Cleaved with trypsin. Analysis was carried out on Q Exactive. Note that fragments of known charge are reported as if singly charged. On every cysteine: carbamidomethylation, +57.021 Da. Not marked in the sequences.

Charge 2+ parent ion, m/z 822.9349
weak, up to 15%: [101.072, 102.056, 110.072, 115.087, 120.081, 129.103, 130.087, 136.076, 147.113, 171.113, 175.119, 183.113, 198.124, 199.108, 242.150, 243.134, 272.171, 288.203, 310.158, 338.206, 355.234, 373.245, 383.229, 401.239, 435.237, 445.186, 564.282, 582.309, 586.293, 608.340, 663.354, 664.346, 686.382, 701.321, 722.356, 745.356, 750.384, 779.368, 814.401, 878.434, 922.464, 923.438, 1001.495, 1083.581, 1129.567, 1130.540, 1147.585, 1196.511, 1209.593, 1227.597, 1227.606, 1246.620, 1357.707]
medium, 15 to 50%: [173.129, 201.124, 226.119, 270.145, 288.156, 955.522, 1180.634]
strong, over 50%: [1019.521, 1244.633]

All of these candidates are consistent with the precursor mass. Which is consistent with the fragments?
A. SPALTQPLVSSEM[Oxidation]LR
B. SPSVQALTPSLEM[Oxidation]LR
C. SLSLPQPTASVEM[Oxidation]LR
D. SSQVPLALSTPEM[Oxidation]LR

The answer is SLSLPQPTASVEM[Oxidation]LR, option C. The counts of b and y ions that match are 4 for A, 4 for B, 14 for C and 4 for D.

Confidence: 99%
Annotated peaks: imm(Q) at 101.072; imm(E) at 102.056; internal PT-CO at 171.113; a2 at 173.129; y1 at 175.119; b2-H2O at 183.113; internal PQ-CO at 198.124; internal PT at 199.108; b2 at 201.124; internal PQ at 226.119; b3-H2O at 270.145; b3 at 288.156; y2 at 288.203; a4 at 373.245; b4-H2O at 383.229; b4 at 401.239; y3 at 435.237; y4 at 564.282; b6-H2O at 608.340; y5 at 663.354; y6-CH4SO at 686.382; y6 at 750.384; y8 at 922.464; y9-CH4SO at 955.522; y9 at 1019.521; y10-CH4SO at 1083.581; y10-H2O at 1129.567; y10 at 1147.585; y11-CH4SO at 1180.634; y11-NH3 at 1227.606; y11 at 1244.633; y12 at 1357.707